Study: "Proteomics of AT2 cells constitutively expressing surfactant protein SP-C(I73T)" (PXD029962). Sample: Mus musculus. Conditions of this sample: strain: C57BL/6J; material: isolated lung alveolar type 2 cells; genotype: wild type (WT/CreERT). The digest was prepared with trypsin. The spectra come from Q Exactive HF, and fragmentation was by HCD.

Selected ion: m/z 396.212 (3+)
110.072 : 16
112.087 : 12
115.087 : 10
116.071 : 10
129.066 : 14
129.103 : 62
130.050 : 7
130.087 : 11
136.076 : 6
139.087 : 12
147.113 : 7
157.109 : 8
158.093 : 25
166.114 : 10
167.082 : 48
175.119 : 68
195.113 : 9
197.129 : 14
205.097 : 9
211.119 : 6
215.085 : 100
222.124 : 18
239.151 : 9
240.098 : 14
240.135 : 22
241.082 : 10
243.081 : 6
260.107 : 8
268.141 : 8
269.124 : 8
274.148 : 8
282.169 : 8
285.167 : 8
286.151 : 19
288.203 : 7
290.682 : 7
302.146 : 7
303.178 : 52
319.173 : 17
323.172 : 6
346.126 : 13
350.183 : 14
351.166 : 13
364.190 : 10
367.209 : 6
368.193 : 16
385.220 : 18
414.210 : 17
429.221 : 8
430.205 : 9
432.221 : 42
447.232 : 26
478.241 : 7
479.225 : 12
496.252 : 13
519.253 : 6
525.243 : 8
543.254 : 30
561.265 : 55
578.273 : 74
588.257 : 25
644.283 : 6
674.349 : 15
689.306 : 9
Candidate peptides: {"QKQQLEEQR": "99%"}
Mods: none
Chemical formula: C48H83N17O18
Calculated monoisotopic mass: 1185.6102 Da
Backbone bonds with an ion: 6 of 8
Protein match: Caldesmon 1 (Cald1, E9QA15)
Protein positions: 365-373
Stretches of unproven order: Q1-Q3
Peak annotations: [(175.12, "y1"), (303.18, "y2"), (432.22, "y3"), (561.27, "y4"), (674.35, "y5"), (268.14, "y6+++"), (385.22, "b3"), (157.11, "y1-H2O"), (158.09, "y1-NH3"), (285.17, "y2-H2O"), (286.15, "y2-NH3"), (414.21, "y3-H2O"), (543.25, "y4-H2O"), (239.15, "b2-H2O"), (240.14, "b2-NH3"), (367.21, "b3-H2O"), (368.19, "b3-NH3"), (496.25, "b4-NH3"), (112.09, "immonium R-NH3")]